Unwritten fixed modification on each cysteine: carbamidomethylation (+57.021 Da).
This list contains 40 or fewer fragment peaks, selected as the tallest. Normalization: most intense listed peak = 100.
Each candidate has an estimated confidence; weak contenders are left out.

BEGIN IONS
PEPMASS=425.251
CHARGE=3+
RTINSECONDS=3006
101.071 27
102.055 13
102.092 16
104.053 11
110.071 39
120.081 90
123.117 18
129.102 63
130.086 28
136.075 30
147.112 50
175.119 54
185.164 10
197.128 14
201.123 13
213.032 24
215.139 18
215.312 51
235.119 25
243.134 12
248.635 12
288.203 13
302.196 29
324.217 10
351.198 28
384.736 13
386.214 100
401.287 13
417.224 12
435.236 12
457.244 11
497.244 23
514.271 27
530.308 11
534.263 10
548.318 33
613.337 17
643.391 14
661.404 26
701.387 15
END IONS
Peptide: PHSILLVQPNR
Confidence: 0.99
Competing matches: none found
Molecular formula: C57H96N18O15 | Monoisotopic mass: 1272.7303 Da | Share of listed intensity explained: 41% | Bond coverage: 7 of 10 | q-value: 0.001 | Neutral mass: 1272.731 Da
Explained peaks:
imm. Q: 101.071
imm. H: 110.071
y1: 175.119
b2: 235.119
y3: 386.214
b4-H2O: 417.224
b4: 435.236
y4-NH3: 497.244
y4: 514.271
b5-H2O: 530.308
b5: 548.318
y5: 613.337
b6-H2O: 643.391
b6: 661.404

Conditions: Peptides were produced with trypsin as the protease. Acquisition: HCD on Q Exactive HF-X.